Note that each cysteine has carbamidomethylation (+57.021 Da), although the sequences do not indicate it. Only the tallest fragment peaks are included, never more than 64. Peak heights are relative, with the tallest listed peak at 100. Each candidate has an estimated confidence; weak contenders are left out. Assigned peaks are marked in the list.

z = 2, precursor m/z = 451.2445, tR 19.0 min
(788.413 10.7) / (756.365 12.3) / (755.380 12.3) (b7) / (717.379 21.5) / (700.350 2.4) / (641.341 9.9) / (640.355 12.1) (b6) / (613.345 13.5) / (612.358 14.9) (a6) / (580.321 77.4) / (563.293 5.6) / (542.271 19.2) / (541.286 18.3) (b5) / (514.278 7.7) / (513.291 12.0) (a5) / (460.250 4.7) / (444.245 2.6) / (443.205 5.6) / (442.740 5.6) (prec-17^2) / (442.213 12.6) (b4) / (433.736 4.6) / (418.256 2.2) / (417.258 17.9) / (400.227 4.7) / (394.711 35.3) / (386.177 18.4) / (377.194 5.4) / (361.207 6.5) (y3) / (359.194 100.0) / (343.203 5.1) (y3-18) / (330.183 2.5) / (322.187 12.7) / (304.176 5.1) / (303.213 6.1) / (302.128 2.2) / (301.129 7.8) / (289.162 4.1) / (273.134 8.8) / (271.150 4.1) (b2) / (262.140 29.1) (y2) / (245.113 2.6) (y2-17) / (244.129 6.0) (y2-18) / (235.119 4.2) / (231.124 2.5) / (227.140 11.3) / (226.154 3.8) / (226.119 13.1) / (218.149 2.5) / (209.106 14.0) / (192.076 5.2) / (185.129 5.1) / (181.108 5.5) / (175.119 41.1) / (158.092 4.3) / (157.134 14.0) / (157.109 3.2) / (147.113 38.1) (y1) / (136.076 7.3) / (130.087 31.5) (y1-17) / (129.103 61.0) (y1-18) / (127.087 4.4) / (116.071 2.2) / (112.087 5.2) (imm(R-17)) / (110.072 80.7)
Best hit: RNNGVVDK
Confidence: very high, 99%
Competing matches: none
Modifications: none; Backbone bonds with an ion: 5 of 7; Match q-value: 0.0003; From protein: Bifunctional purine biosynthesis protein ATIC (ATIC, P31939); Position in protein: 390-397; Residues whose order the peaks leave open: R1-N2, N3-G4

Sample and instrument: The origin of the sample is Homo sapiens. Recorded for this sample: run type: fraction series; material: kidney cortex biopsy, pooled; fraction: gel slice 11. Proteolysis: trypsin. Acquired on Q Exactive HF.